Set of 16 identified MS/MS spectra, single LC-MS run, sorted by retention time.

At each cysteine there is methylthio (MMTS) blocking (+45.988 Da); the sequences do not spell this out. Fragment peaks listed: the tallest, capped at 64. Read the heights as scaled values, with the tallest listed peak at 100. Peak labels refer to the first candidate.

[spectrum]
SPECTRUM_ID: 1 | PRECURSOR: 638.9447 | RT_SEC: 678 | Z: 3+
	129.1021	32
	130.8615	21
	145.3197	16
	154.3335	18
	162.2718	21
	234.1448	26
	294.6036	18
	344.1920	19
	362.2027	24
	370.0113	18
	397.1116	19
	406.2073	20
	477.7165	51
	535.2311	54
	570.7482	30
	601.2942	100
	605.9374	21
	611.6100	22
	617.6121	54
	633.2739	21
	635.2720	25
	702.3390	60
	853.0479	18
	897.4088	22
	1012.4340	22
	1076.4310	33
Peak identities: y1-H2O (129.1021), y2 (234.1448), y3-H2O (344.1920), y3 (362.2027), b8++ (477.7165), b9++ (535.2311), b10++ (570.7482), b5 (601.2942), precursor-CH4SO+++ (617.6121), precursor-NH3+++ (633.2739), b11++ (635.2720), b6 (702.3390), y8-CH4SO (897.4088), y9-CH4SO (1012.4340), y9 (1076.4310)
Likeliest peptide: RVTEDTHDDAEM(+15.99)HQSK
Assignment confidence: 99%
Backbone bonds with an ion: 9 of 15; Neutral mass: 1913.812 Da; Stretches of unproven order: R1-D5, M12-H13, S15-K16

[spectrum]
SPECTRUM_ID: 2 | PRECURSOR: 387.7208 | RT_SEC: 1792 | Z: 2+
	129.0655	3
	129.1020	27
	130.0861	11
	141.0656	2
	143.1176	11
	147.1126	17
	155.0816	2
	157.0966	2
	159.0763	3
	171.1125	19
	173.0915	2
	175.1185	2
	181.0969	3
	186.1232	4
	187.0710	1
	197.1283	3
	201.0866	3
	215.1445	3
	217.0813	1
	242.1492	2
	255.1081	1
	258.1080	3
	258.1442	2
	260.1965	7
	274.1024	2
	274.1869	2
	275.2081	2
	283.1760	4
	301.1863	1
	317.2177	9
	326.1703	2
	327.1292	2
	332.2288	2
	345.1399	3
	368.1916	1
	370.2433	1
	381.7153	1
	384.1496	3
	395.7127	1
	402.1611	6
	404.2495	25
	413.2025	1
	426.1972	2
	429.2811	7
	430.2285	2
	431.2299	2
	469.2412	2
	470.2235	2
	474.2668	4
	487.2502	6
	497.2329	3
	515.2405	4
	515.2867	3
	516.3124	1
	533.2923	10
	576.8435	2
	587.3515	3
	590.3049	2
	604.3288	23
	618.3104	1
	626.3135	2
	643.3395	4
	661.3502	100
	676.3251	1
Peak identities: int. GA (129.0655), y1-H2O (129.1020), y1-NH3 (130.0861), a2 (143.1176), y1 (147.1126), b2 (171.1125), int. AE-CO (173.0915), int. AE (201.0866), int. ES (217.0813), b3 (242.1492), int. GAE (258.1080), y5-H2O++ (258.1442), y2 (260.1965), int. ESG (274.1024), y3 (317.2177), int. GAES (345.1399), y4 (404.2495), a6 (487.2502), b6-H2O (497.2329), b6 (515.2405), y5-H2O (515.2867), y5 (533.2923), y6 (604.3288), y7-H2O (643.3395), y7 (661.3502)
Likeliest peptide: LGAESGLK
Assignment confidence: 99%
Backbone bonds with an ion: 7 of 7; Neutral mass: 773.427 Da; Stretches of unproven order: none

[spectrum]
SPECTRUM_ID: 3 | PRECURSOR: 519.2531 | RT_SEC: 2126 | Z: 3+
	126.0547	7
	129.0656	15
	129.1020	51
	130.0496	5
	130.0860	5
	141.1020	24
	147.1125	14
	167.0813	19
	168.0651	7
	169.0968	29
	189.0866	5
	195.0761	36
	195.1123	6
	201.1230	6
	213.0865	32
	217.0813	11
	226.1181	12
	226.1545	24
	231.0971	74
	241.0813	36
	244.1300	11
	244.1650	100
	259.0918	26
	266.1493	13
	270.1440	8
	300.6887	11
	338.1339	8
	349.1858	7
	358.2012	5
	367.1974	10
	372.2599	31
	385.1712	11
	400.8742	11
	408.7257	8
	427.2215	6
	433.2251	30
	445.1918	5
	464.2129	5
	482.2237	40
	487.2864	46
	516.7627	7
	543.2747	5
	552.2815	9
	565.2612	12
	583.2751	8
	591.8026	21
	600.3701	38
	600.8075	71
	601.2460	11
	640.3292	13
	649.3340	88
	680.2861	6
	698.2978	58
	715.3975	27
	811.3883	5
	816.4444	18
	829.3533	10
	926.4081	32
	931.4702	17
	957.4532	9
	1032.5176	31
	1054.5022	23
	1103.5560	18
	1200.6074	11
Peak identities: y1-H2O (129.1020), y1-NH3 (130.0860), int. PA-CO (141.1020), y1 (147.1125), int. PA (169.0968), int. TD-CO (189.0866), int. PP (195.1123), int. TD (217.0813), y2-H2O (226.1545), a2 (231.0971), b2-H2O (241.0813), int. DK (244.1300), y2 (244.1650), b2 (259.0918), int. PPA (266.1493), int. PAT (270.1440), y5++ (300.6887), b3-H2O (338.1339), y6++ (358.2012), int. PPAT (367.1974), y3 (372.2599), int. PATD (385.1712), y11+++ (400.8742), y7++ (408.7257), y12+++ (433.2251), int. DTDL (445.1918), int. PPATD (482.2237), y4 (487.2864), y9++ (516.7627), y10-H2O++ (543.2747), y10++ (552.2815), int. PPATDT (583.2751), y11-H2O++ (591.8026), y5 (600.3701), y11++ (600.8075), int. PATDTD (601.2460), y12-H2O++ (640.3292), y12++ (649.3340), y6 (715.3975), y7 (816.4444), y8 (931.4702), y9 (1032.5176), y10 (1103.5560), y11 (1200.6074)
Likeliest peptide: EEPPATDTDLDKPK
Assignment confidence: 99%
Backbone bonds with an ion: 12 of 13; Neutral mass: 1554.737 Da; Stretches of unproven order: none

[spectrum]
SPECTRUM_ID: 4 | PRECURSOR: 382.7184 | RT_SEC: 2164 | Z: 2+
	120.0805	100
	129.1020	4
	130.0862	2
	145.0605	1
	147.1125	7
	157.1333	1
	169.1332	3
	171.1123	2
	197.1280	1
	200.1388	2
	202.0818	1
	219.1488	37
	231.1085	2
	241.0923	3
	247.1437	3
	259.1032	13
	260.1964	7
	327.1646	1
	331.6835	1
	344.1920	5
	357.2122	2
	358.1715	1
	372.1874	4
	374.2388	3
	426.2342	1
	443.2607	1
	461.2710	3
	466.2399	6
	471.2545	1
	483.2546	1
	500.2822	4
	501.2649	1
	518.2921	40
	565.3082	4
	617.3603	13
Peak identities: Imm-F (120.0805), y1-H2O (129.1020), y1-NH3 (130.0862), int. GS (145.0605), y1 (147.1125), int. SN (202.0818), a2 (219.1488), int. GSN-H2O (241.0923), b2 (247.1437), int. GSN (259.1032), y2 (260.1964), y3-NH3 (357.2122), int. VGSN (358.1715), int. GSNL (372.1874), y3 (374.2388), y4-H2O (443.2607), y4 (461.2710), y5-H2O (500.2822), y5-NH3 (501.2649), y5 (518.2921), y6 (617.3603)
Likeliest peptide: FVGSNLK
Assignment confidence: 99%
Backbone bonds with an ion: 6 of 6; Neutral mass: 763.422 Da; Stretches of unproven order: none

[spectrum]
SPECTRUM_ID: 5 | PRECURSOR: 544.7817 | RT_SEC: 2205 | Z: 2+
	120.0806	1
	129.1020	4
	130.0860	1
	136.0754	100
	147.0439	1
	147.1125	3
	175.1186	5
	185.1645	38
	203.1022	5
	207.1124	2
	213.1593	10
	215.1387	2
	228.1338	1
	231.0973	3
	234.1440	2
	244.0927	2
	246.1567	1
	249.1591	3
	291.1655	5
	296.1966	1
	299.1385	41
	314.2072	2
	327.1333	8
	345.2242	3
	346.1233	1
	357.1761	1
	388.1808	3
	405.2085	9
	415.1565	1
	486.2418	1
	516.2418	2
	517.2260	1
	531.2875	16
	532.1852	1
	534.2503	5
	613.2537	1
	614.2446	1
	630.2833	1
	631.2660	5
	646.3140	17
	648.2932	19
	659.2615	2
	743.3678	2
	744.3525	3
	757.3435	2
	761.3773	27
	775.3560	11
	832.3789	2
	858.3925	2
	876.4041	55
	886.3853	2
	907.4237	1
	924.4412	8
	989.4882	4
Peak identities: y1 (175.1186), a2 (185.1645), b2 (213.1593), y2 (246.1567), b3-H2O (296.1966), b3 (314.2072), y3 (345.2242), int. TED (346.1233), int. GEVA (357.1761), y7++ (388.1808), y9-H2O++ (486.2418), y5 (531.2875), y6 (646.3140), y7-H2O (757.3435), y7 (775.3560), y8-H2O (858.3925), y8 (876.4041), y9 (989.4882)
Likeliest peptide: VITEDGEVAR
Assignment confidence: 99%
Backbone bonds with an ion: 8 of 9; Neutral mass: 1087.549 Da; Stretches of unproven order: G6-E7

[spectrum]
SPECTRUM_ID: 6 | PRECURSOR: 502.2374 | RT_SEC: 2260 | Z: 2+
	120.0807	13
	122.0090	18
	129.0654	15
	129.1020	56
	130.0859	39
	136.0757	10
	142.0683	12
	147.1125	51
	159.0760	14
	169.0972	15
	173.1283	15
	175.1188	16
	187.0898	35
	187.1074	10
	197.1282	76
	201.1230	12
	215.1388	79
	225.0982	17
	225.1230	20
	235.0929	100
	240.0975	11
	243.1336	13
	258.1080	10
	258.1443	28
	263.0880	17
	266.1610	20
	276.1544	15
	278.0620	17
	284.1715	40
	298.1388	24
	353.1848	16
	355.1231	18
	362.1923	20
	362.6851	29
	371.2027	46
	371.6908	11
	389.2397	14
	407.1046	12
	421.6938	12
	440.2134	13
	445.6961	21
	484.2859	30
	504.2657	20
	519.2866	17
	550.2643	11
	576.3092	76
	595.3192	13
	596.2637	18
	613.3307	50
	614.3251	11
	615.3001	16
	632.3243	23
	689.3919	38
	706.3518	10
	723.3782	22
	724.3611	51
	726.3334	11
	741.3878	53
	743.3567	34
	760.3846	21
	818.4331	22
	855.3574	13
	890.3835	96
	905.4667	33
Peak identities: y1-H2O (129.1020), y1-NH3 (130.0859), y1 (147.1125), a2 (235.0929), b2 (263.0880), y2-H2O (266.1610), y2 (284.1715), y6-H2O++ (362.1923), y6-NH3++ (362.6851), y3 (371.2027), int. CQE (407.1046), y7++ (445.6961), y4 (484.2859), y5-H2O (595.3192), y5 (613.3307), y6-H2O (723.3782), y6-NH3 (724.3611), y6 (741.3878), y7 (890.3835)
Likeliest peptide: LCQELSHK
Assignment confidence: 99%
Backbone bonds with an ion: 7 of 7; Neutral mass: 1002.460 Da; Stretches of unproven order: none

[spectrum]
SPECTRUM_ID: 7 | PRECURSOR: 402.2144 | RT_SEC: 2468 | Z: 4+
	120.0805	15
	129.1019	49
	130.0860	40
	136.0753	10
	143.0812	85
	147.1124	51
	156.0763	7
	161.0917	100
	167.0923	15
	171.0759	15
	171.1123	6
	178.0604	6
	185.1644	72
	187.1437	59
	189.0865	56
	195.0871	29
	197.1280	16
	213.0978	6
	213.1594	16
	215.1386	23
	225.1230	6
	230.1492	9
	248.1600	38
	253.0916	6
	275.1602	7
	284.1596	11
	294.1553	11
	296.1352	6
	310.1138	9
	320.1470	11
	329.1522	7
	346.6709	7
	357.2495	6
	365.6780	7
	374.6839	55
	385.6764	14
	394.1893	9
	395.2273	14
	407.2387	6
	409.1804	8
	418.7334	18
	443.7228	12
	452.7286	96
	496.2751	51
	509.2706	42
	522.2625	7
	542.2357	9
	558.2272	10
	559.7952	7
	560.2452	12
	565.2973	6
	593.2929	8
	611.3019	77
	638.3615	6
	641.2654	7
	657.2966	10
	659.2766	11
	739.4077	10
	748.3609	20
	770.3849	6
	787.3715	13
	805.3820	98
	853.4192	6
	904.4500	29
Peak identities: y1-H2O (129.1019), y1-NH3 (130.0860), Imm-Y (136.0753), y1 (147.1124), b3 (296.1352), b6-H2O++ (320.1470), b6++ (329.1522), y3 (357.2495), y8++ (418.7334), b5-H2O (542.2357), b5 (560.2452), y6 (638.3615), b6 (657.2966), y7 (739.4077), b7 (770.3849)
Likeliest peptide: TGHYTPIPTGHSPLK
Assignment confidence: 90%
Backbone bonds with an ion: 8 of 14; Neutral mass: 1604.828 Da; Stretches of unproven order: T1-H3, Y4-T5, G10-S12, P13-L14
Apparently also in the isolation window: STLVGHDTFTK (3+, m/z 402.54): b2 (189.0865), y2 (248.1600), y3 (395.2273), y4 (496.2751), y5 (611.3019), y6 (748.3609), y7 (805.3820), y8 (904.4500)

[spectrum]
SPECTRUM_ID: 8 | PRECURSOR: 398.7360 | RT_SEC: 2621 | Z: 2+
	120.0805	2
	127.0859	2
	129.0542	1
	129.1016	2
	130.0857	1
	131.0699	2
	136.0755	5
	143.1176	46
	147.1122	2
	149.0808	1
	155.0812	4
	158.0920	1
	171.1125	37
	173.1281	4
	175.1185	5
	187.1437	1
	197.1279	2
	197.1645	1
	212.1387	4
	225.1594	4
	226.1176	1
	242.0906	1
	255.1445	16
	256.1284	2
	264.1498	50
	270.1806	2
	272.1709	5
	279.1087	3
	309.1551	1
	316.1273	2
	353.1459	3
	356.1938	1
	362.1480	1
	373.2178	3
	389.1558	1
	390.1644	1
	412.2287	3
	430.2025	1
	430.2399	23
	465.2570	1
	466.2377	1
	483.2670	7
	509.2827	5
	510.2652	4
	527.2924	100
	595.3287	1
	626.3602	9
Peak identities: int. PG-CO (127.0859), a2 (143.1176), int. PG (155.0812), y1-NH3 (158.0920), b2 (171.1125), y1 (175.1185), int. VP (197.1279), y2-NH3 (255.1445), int. PGT (256.1284), y5++ (264.1498), b3 (270.1806), y2 (272.1709), y3-NH3 (356.1938), y3 (373.2178), y4-H2O (412.2287), y4 (430.2399), y5-H2O (509.2827), y5-NH3 (510.2652), y5 (527.2924), y6 (626.3602)
Likeliest peptide: GIVPGTPR
Assignment confidence: 99%
Backbone bonds with an ion: 6 of 7; Neutral mass: 795.457 Da; Stretches of unproven order: G1-I2

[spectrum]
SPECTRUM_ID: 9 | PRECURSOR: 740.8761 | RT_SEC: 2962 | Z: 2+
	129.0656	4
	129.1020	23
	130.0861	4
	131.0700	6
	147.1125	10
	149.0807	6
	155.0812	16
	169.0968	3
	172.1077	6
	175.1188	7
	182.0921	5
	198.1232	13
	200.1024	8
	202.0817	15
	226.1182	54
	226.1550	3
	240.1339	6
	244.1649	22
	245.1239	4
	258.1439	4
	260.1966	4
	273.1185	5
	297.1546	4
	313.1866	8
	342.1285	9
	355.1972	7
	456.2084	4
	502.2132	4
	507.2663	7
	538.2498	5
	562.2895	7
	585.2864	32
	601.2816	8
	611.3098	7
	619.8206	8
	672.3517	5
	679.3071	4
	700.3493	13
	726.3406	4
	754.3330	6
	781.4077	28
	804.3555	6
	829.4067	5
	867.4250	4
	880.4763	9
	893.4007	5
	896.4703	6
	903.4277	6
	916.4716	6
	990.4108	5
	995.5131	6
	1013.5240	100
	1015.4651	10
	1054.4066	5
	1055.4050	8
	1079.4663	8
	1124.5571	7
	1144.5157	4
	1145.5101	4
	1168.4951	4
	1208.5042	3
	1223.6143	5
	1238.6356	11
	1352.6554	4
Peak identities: y1-H2O (129.1020), y1-NH3 (130.0861), y1 (147.1125), y2-H2O (226.1550), b2-H2O (240.1339), y2 (244.1649), b2 (258.1439), int. PDE (342.1285), y3-H2O (355.1972), b4 (502.2132), int. PVPDE (538.2498), y5 (585.2864), b5 (601.2816), a6 (672.3517), b6 (700.3493), y7 (781.4077), y8 (880.4763), b8 (896.4703), y11 (1223.6143), y12 (1352.6554)
Likeliest peptide: KEEDVVPVPDEPK
Assignment confidence: 99%
Backbone bonds with an ion: 8 of 12; Neutral mass: 1479.738 Da; Stretches of unproven order: E3-D4, P7-V8, P9-E11

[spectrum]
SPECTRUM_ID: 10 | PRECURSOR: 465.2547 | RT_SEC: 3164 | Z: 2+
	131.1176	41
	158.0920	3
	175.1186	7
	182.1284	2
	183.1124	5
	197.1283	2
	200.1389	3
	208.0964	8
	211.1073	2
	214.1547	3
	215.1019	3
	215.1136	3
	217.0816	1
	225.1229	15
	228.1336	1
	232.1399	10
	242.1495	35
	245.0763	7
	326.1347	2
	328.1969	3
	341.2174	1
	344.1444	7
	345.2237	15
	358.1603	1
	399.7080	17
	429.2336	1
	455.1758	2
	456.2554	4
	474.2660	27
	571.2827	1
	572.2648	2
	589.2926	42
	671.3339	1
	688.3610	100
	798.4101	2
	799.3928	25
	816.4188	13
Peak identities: y1-NH3 (158.0920), y1 (175.1186), int. QV-CO (200.1389), a2 (214.1547), int. VD (215.1019), y2-NH3 (215.1136), int. DE-CO (217.0816), b2-NH3 (225.1229), int. QV (228.1336), y2 (232.1399), b2 (242.1495), int. DE (245.0763), int. VDE-H2O (326.1347), y3-NH3 (328.1969), b3 (341.2174), int. VDE (344.1444), y3 (345.2237), int. DEI (358.1603), y7-H2O++ (399.7080), y4-H2O (456.2554), y4 (474.2660), y5-H2O (571.2827), y5-NH3 (572.2648), y5 (589.2926), y6-NH3 (671.3339), y6 (688.3610), y7-H2O (798.4101), y7-NH3 (799.3928), y7 (816.4188)
Likeliest peptide: LQVDEIGR
Assignment confidence: 99%
Backbone bonds with an ion: 7 of 7; Neutral mass: 928.495 Da; Stretches of unproven order: none

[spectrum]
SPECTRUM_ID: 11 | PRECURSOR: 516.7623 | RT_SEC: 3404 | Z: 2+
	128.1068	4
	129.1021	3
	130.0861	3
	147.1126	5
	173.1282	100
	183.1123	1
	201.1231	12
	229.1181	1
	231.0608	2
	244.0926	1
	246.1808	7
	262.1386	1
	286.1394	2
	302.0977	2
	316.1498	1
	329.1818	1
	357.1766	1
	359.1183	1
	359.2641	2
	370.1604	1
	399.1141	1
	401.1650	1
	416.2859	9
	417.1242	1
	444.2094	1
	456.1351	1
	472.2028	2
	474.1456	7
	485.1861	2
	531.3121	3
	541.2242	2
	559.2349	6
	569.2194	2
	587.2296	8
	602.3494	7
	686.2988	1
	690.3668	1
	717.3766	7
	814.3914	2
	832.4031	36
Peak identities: y1-H2O (129.1021), y1-NH3 (130.0861), y1 (147.1126), a2 (173.1282), b2-H2O (183.1123), b2 (201.1231), int. ID (229.1181), int. DD (231.0608), int. ADG (244.0926), y2 (246.1808), int. DGL (286.1394), int. DDA (302.0977), b3 (316.1498), int. ADGL (357.1766), int. DADG (359.1183), y3 (359.2641), y4 (416.2859), int. DDAD (417.1242), y5 (531.3121), y6 (602.3494), y7 (717.3766), y8-H2O (814.3914), y8 (832.4031)
Likeliest peptide: SIDDADGLVK
Assignment confidence: 99%
Backbone bonds with an ion: 8 of 9; Neutral mass: 1031.510 Da; Stretches of unproven order: S1-I2

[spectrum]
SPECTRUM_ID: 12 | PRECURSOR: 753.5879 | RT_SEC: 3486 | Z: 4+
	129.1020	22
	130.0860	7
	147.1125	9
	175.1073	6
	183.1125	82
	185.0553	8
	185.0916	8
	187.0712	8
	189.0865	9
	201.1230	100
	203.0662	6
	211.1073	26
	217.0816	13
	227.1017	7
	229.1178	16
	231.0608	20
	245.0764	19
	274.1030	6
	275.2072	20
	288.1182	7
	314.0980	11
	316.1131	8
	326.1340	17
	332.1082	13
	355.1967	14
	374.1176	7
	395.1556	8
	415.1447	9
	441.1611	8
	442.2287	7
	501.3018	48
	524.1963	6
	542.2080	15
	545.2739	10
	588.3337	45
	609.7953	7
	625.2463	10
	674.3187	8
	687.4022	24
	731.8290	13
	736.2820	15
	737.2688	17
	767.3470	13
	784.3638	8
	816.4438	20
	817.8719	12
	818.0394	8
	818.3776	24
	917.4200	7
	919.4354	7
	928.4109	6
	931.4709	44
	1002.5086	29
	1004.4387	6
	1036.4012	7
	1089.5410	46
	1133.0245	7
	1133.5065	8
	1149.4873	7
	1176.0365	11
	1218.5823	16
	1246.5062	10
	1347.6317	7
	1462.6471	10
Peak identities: y1-H2O (129.1020), y1-NH3 (130.0860), y1 (147.1125), int. SP (185.0916), int. AD (187.0712), int. TS (189.0865), a2 (201.1230), int. DD-CO (203.0662), b2-H2O (211.1073), int. DT (217.0816), int. PE (227.1017), b2 (229.1178), int. DD (231.0608), int. DE (245.0764), int. SAD (274.1030), y2 (275.2072), int. TAD (288.1182), int. DDT-H2O (314.0980), int. ADE (316.1131), b3-H2O (326.1340), int. DDT (332.1082), int. PEK (355.1967), int. DEE (374.1176), b4-H2O (441.1611), int. SPEK (442.2287), y4 (501.3018), b5-H2O (542.2080), y10++ (545.2739), y5 (588.3337), y11++ (609.7953), y12++ (674.3187), y6 (687.4022), y13++ (731.8290), y14++ (767.3470), y22+++ (784.3638), y7 (816.4438), y15++ (817.8719), y23+++ (818.0394), y26+++ (928.4109), y8 (931.4709), y9 (1002.5086), y10 (1089.5410), b11 (1149.4873), y22++ (1176.0365), y11 (1218.5823), b12-H2O (1246.5062), y12 (1347.6317), y13 (1462.6471)
Likeliest peptide: EVDDTTSSADKDLTADEESADEVSPEKK
Assignment confidence: 99%
Backbone bonds with an ion: 18 of 27; Neutral mass: 3010.322 Da; Stretches of unproven order: E1-V2, D3-T5, S7-K11, D12-L13, P25-E26

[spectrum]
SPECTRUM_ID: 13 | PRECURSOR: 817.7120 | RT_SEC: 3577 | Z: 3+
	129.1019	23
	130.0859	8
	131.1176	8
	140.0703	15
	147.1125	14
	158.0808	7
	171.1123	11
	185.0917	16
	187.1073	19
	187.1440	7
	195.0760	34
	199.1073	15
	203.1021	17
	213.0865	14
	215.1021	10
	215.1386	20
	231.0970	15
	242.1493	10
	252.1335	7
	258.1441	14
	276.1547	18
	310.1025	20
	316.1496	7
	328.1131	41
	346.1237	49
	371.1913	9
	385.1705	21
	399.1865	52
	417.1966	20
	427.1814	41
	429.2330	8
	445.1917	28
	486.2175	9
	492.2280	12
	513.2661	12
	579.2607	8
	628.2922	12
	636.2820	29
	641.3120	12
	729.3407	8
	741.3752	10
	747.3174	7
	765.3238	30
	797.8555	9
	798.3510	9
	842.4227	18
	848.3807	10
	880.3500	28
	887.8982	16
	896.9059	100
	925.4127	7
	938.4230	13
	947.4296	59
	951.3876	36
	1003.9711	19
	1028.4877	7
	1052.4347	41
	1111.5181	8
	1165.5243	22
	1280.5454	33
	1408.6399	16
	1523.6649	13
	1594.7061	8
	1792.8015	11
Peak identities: y1-H2O (129.1019), y1-NH3 (130.0859), y1 (147.1125), int. TP-CO (171.1123), int. DV-CO (187.1073), int. IT-CO (187.1440), int. TP (199.1073), y3++ (203.1021), b2-H2O (213.0865), int. DV (215.1021), int. IT (215.1386), b2 (231.0970), y2-H2O (258.1441), y2 (276.1547), int. TDV (316.1496), b3-H2O (328.1131), b3 (346.1237), int. TPTA (371.1913), int. PTAD (385.1705), a4 (417.1966), b4-H2O (427.1814), int. TDVI (429.2330), b4 (445.1917), y4 (492.2280), int. PTADK (513.2661), y5 (579.2607), int. PTADKD (628.2922), y6 (636.2820), b6-H2O (641.3120), y7-H2O (747.3174), y7 (765.3238), y15++ (797.8555), y15++ M+1 (798.3510), y16++ (848.3807), y8 (880.3500), y17-H2O++ (887.8982), y17++ (896.9059), y18-H2O++ (938.4230), y18++ (947.4296), y9 (951.3876), y19++ (1003.9711), y10 (1052.4347), y11 (1165.5243), y12 (1280.5454), y13 (1408.6399), y14 (1523.6649), y15 (1594.7061), y17 (1792.8015)
Likeliest peptide: ETDVITPTADKDLTADEGSSEEK
Assignment confidence: 99%
Backbone bonds with an ion: 21 of 22; Neutral mass: 2450.114 Da; Stretches of unproven order: E1-T2

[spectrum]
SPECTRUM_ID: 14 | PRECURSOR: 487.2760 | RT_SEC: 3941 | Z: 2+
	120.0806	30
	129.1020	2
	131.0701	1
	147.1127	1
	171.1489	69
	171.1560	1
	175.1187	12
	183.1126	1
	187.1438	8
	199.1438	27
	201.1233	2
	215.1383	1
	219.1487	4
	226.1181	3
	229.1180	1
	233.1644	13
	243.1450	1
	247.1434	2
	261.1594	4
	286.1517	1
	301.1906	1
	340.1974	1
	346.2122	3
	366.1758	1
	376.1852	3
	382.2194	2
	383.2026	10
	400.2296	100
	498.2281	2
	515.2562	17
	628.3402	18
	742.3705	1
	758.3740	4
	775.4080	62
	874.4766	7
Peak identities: Imm-F (120.0806), a2 (171.1489), y1 (175.1187), b2 (199.1438), int. LD-CO (201.1233), int. VF-CO (219.1487), int. PQ (226.1181), int. LD (229.1180), int. FL-CO (233.1644), int. VF (247.1434), int. FL (261.1594), y2-NH3 (286.1517), b3 (346.2122), int. FLD (376.1852), y3-H2O (382.2194), y3-NH3 (383.2026), y3 (400.2296), y4-NH3 (498.2281), y4 (515.2562), y5 (628.3402), y6 (775.4080), y7 (874.4766)
Likeliest peptide: VVFLDPQR
Assignment confidence: 99%
Backbone bonds with an ion: 6 of 7; Neutral mass: 972.537 Da; Stretches of unproven order: P6-Q7

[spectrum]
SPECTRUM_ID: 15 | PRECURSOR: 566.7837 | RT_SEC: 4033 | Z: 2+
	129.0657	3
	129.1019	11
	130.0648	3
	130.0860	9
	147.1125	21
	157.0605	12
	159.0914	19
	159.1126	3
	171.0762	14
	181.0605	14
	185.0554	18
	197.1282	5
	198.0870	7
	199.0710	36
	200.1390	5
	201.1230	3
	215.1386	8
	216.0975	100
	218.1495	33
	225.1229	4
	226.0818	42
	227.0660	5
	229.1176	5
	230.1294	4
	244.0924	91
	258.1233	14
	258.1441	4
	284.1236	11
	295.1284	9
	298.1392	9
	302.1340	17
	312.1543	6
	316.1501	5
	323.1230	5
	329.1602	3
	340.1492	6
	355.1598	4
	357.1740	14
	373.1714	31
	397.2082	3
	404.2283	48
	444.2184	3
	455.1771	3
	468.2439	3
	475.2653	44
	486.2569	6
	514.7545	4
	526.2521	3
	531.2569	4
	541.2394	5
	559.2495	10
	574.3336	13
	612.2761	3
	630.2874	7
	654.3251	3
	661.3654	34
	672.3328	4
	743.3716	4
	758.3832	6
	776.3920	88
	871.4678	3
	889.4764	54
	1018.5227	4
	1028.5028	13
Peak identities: y1-H2O (129.1019), y1-NH3 (130.0860), y1 (147.1125), Imm-W (159.0914), y2-H2O (200.1390), y2-NH3 (201.1230), a2 (216.0975), y2 (218.1495), b2-H2O (226.0818), b2-NH3 (227.0660), int. ID (229.1176), int. AW-CO (230.1294), b2 (244.0924), int. AW (258.1233), int. SVA (258.1441), int. DSV-H2O (284.1236), int. IDS-H2O (298.1392), int. DSV (302.1340), int. IDS (316.1501), int. AWA (329.1602), b3-NH3 (340.1492), b3 (357.1740), int. DSVA (373.1714), y3 (404.2283), b4-NH3 (455.1771), y4 (475.2653), y5 (574.3336), y6 (661.3654), y7-H2O (758.3832), y7 (776.3920), y8-H2O (871.4678), y8 (889.4764), y9 (1018.5227)
Likeliest peptide: NEIDSVAWAK
Assignment confidence: 99%
Backbone bonds with an ion: 9 of 9; Neutral mass: 1131.553 Da; Stretches of unproven order: none

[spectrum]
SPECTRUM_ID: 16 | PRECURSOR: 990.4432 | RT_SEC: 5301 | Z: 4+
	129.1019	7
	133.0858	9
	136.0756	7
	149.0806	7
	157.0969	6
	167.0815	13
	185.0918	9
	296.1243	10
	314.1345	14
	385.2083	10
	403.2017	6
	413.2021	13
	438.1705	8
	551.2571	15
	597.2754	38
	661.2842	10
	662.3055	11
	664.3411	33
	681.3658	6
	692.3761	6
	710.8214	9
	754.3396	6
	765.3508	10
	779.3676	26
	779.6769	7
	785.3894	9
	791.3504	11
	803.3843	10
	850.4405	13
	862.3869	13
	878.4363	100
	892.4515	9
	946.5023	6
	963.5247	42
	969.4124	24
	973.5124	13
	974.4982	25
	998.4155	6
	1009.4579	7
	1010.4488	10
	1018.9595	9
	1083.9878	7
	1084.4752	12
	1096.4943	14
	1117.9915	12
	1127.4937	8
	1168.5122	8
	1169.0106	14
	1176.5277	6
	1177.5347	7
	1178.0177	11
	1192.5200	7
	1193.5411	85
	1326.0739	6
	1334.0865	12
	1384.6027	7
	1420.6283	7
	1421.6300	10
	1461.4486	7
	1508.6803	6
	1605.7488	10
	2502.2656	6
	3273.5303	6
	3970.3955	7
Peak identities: y1-H2O (129.1019), Imm-Y (136.0756), int. PS-CO (157.0969), int. PS-H2O (167.0815), int. PS (185.0918), int. PSE-H2O (296.1243), int. PSE (314.1345), int. PSEV (413.2021), y12++ (597.2754), b11++ (661.2842), y7 (662.3055), b12++ (710.8214), b13++ (754.3396), b7 (785.3894), y8 (791.3504), y16++ (803.3843), y9 (862.3869), b17++ (969.4124), y10 (1009.4579), b18-NH3++ (1010.4488), b18++ (1018.9595), y11 (1096.4943), b20-H2O++ (1117.9915), b21-H2O++ (1168.5122), b21-NH3++ (1169.0106), y12-NH3 (1176.5277), b21++ (1177.5347), b10 (1192.5200), y12 (1193.5411), b24++ (1334.0865), b12 (1420.6283), y14 (1421.6300), y15 (1508.6803), y16 (1605.7488)
Likeliest peptide: KGNRVDDDEYEVSESVDVESTPSEVPSFAEESGAGNK
Assignment confidence: 90%
Backbone bonds with an ion: 17 of 36; Neutral mass: 3957.744 Da; Stretches of unproven order: K1-D7, D8-Y10, E14-D17, E19-T21, E31-K37

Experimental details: Organism: Marchantia polymorpha. The enzyme used for digestion was trypsin. MS/MS on Orbitrap Exploris 480, fragmentation by HCD.